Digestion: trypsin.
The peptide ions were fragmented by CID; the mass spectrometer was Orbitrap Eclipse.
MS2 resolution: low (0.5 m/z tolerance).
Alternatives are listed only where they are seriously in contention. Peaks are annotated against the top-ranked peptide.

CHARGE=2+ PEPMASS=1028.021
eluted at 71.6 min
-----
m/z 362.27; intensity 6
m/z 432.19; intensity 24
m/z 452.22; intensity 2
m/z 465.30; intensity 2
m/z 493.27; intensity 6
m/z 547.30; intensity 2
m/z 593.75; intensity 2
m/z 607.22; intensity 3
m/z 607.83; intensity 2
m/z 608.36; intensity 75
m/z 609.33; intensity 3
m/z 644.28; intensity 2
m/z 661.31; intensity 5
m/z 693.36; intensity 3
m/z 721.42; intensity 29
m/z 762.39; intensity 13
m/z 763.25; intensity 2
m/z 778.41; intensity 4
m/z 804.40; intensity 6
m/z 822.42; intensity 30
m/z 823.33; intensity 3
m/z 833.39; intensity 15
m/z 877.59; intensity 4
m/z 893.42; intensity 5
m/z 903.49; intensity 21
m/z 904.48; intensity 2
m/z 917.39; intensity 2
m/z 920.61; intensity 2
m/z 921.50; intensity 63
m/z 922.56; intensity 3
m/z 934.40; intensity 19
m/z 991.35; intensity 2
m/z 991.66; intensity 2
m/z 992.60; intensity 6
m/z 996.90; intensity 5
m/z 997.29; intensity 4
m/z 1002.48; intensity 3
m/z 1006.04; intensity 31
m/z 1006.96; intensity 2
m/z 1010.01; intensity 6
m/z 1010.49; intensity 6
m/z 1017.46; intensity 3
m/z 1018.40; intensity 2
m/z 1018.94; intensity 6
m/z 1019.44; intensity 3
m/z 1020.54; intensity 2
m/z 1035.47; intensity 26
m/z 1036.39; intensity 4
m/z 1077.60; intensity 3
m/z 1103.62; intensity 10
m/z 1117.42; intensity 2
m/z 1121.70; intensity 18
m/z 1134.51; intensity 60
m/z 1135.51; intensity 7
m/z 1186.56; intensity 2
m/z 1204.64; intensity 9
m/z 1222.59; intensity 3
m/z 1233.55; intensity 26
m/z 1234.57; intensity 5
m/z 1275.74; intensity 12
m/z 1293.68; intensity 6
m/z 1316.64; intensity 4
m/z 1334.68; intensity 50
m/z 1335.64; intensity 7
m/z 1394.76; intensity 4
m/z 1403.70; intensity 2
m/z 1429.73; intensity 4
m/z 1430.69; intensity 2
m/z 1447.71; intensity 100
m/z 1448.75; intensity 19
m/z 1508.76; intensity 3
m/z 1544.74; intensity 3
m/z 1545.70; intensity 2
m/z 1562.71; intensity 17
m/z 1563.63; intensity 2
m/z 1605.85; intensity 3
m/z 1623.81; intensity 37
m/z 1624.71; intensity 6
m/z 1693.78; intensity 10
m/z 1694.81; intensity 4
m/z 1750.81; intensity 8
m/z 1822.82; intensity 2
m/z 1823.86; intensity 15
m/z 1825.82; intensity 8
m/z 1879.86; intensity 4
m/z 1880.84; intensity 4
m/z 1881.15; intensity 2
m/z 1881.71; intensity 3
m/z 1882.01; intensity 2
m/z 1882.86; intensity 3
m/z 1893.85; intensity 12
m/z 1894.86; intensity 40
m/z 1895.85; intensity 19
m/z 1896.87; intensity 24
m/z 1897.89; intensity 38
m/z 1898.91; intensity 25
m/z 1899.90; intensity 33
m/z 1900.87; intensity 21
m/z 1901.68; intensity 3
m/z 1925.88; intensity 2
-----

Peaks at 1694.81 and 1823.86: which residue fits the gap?
A gap of 129.05 fits glutamate (E), residue mass 129.04.

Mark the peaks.
432.19: y4, 547.30: y5 +D, 661.31: y6 +N, 762.39: y7 +T, 833.39: y8 +A, 934.40: y9 +T, 1035.47: y10 +T, 1134.51: y11 +V, 1233.55: y12 +V, 1334.68: y13 +T, 1447.71: y14 +I, 1562.71: y15 +D, 1693.78: y16 +M, 362.27: b1 +[TMTpro]-G, 493.27: b2 +M, 608.36: b3 +D, 721.42: b4 +I, 822.42: b5 +T, 921.50: b6 +V, 1121.70: b8 +VT, 1222.59: b9 +T, 1293.68: b10 +A, 1394.76: b11 +T, 1508.76: b12 +N, 1623.81: b13 +D, 1694.81: b14 +A, 1823.86: b15 +E, 644.28: y6-NH3, 917.39: y9-NH3, 1017.46: y10-H2O, 1117.42: y11-NH3, 1316.64: y13-H2O, 1429.73: y14-H2O, 1544.74: y15-H2O, 804.40: b5-H2O, 903.49: b6-H2O, 1002.48: b7-H2O, 1103.62: b8-H2O, 1204.64: b9-H2O, 1275.74: b10-H2O, 1605.85: b13-H2O, 465.30: a2, 693.36: a4, 893.42: a6, 992.60: a7, 609.33: b3 iso1, 763.25: y7 iso1, 823.33: b5 iso1, 922.56: b6 iso1, 1036.39: y10 iso1, 1135.51: y11 iso1, 1234.57: y12 iso1, 1335.64: y13 iso1, 1448.75: y14 iso1, 1563.63: y15 iso1, 1624.71: b13 iso1

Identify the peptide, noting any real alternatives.
- [TMTpro]-GMDITVVTTATNDAEGR | 99%

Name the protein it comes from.
Large ribosomal subunit protein uL5 (rplE, A0ABY3WDW5), residues 156 to 172.